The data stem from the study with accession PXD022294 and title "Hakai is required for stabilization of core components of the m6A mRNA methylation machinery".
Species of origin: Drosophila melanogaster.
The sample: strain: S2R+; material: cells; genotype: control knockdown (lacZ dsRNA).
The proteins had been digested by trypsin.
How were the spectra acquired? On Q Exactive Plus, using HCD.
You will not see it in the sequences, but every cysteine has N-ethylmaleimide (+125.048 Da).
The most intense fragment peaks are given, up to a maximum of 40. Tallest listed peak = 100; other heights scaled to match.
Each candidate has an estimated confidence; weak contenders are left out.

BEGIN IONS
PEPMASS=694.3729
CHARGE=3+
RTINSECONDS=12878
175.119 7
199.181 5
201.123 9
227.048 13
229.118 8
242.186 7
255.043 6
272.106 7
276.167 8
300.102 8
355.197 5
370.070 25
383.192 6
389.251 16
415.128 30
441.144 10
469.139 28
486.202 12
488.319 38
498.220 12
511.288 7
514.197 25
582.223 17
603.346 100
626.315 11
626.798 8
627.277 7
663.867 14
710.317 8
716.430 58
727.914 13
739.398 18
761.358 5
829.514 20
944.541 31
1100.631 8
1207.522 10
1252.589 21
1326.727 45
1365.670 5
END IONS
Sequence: CADVLKPEGVDLIDVLTR (prob. 99%)
PTMs: only the fixed ones
Chemical formula: C91H153N23O30S
Matched intensity: 76%
Bond coverage: 14 of 17
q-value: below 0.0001
Measured neutral mass: 2080.097 Da
Fragment matches:
y5: 603.346
y6: 716.430
y12: 1326.727
y4: 488.319
y8: 944.541
b3: 415.128
b4: 514.197
b11: 1252.589
y7: 829.514
y3: 389.251
y12++: 663.867
y13++: 727.914
a4: 486.202
internal PEGVD: 498.220
internal DL-CO: 201.123
y10: 1100.631
b11++: 626.798
y2: 276.167
b2: 300.102
internal DL: 229.118
internal LK: 242.186
b5: 627.277
a2: 272.106
y1: 175.119
internal PEGV: 383.192
b12: 1365.670
internal KPE: 355.197